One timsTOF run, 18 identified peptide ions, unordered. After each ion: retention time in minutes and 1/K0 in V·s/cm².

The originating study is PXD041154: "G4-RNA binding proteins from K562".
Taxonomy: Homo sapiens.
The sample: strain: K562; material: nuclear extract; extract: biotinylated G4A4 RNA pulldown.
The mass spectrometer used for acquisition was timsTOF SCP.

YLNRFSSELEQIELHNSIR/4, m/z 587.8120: 31.3 min, 1/K0 0.840
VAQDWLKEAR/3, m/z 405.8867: 19.9 min, 1/K0 0.736
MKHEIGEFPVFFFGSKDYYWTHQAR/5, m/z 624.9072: 33.4 min, 1/K0 0.868
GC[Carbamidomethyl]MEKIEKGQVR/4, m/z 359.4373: 11.6 min, 1/K0 0.684
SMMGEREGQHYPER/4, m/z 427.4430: 11.5 min, 1/K0 0.744
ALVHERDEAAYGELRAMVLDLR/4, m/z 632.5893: 34.2 min, 1/K0 0.904
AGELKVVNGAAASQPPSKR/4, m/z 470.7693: 12.5 min, 1/K0 0.810
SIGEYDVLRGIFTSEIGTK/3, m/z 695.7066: 40.7 min, 1/K0 0.864
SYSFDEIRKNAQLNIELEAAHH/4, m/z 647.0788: 29.9 min, 1/K0 0.852
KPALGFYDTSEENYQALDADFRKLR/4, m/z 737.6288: 32.4 min, 1/K0 0.947
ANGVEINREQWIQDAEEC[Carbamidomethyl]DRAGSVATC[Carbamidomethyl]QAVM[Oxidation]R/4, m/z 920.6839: 27.3 min, 1/K0 1.081
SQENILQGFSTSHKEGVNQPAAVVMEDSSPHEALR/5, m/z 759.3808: 27.6 min, 1/K0 1.010
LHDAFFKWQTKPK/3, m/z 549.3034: 19.1 min, 1/K0 0.804
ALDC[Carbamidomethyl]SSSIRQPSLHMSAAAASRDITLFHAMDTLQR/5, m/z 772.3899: 31.2 min, 1/K0 1.005
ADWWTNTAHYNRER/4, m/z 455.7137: 20.5 min, 1/K0 0.733
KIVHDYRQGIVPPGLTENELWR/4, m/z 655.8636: 27.9 min, 1/K0 0.952
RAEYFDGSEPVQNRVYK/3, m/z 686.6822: 17.4 min, 1/K0 0.917
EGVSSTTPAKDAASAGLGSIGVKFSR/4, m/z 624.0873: 26.2 min, 1/K0 0.931